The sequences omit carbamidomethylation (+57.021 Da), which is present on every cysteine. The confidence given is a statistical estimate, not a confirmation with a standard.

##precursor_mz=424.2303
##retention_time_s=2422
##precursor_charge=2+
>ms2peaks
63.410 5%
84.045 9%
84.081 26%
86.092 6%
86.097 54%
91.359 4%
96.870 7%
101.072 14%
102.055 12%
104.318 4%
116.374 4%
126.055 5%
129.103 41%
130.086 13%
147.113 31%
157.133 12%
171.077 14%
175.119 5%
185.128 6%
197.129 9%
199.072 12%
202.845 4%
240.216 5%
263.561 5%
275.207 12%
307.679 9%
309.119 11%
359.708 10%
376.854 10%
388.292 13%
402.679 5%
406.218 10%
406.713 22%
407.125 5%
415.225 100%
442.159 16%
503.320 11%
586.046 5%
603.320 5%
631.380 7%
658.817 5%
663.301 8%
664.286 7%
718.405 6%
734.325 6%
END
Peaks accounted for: 147.113 y1 +K, 275.207 y2 +K, 388.292 y3 +L, 503.320 y4 +D, 631.380 y5 +Q, 718.405 y6 +S, 359.708 y6++, 129.103 y1-H2O, 130.086 y1-NH3, 307.679 y5-NH3++, 199.072 b2-H2O, 442.159 b4-H2O, 102.055 a1, 415.225 precursor-H2O++, 84.045 immonium E-H2O, 84.081 immonium K-NH3, 86.097 immonium L/I, 101.072 immonium Q
Top hit: ESQDLKK
Posterior probability: 0.99
Alternative assignments: none
Modifications: none | Molecular formula: C35H62N10O14 | Monoisotopic mass: 846.4447 Da | Precursor mass error: +1.6 ppm | Share of listed intensity explained: 67% | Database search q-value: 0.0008 | Protein match: 5'-3' exoribonuclease 1 (XRN1, P22147) | Protein's organism: Saccharomyces cerevisiae | Order not shown by the fragments: none

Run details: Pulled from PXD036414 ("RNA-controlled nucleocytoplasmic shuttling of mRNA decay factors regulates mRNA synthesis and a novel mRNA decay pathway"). Sample from Saccharomyces cerevisiae. The sample: treatment: anti-FLAG pull-down (bait Xrn1-FLAG); extract: SDS-PAGE in-gel tryptic digest. Proteins were subjected to digestion with trypsin. Setup: Q Exactive, HCD.